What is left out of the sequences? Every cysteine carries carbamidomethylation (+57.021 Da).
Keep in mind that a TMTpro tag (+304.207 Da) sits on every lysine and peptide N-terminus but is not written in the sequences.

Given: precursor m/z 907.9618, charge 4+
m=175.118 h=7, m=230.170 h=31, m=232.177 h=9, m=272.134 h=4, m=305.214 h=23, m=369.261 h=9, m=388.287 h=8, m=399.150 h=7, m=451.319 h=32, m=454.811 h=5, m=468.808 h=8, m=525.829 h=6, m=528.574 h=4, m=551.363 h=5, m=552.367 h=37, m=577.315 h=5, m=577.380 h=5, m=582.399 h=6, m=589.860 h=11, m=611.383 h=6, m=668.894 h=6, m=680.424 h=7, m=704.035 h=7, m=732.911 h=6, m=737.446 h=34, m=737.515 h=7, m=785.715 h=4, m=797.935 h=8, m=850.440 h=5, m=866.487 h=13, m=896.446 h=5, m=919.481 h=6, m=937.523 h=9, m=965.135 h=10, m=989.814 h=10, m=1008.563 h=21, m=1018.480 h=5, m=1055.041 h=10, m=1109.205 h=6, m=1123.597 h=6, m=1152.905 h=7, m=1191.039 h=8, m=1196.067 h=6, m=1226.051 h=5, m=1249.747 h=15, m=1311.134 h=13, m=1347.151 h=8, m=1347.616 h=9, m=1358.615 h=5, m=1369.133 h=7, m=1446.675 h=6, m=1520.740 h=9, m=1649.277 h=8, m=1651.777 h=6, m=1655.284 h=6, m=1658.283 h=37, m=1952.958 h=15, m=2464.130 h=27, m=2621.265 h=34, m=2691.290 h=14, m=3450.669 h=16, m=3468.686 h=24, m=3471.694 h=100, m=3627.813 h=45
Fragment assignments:
m/z 451.319: y1
m/z 552.367: y2
m/z 680.424: y3
m/z 737.446: y4
m/z 866.487: y5
m/z 937.523: y6
m/z 1008.563: y7
m/z 1123.597: y8
m/z 1520.740: y13
m/z 896.446: y15++
m/z 1226.051: y22++
m/z 737.515: b1
m/z 369.261: b1++
m/z 468.808: b3++
m/z 525.829: b5++
m/z 589.860: b6++
m/z 1249.747: b7
m/z 668.894: b8++
m/z 797.935: b10++
m/z 919.481: b13++
m/z 1055.041: b15++
m/z 2621.265: b21
m/z 1311.134: b21++
m/z 399.150: int. PGED
m/z 305.214: cleaved tag
Interpretation: KAQGGQASEEGADRN(+0.98)GGPGEDAAEGQTK (prob. 0.98)
Theoretical neutral mass: 3627.8183 Da; Mass error: -0.0 ppm; Matched intensity: 40%; Source protein: Cell growth-regulating nucleolar protein (Lyar, Q08288); Position in protein: 246-273; Protein's organism: Mus musculus; Order not shown by the fragments: A2-Q3, G11-D13, R14-N15, G16-E20

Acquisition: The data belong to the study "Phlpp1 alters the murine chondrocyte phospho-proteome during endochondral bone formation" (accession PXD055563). Taxonomy: Mus musculus. Recorded for this sample: material: chondrocytes; extract: total protein (unenriched); fraction: 09. Digestion: trypsin. The mass spectrometer was Orbitrap Fusion Lumos.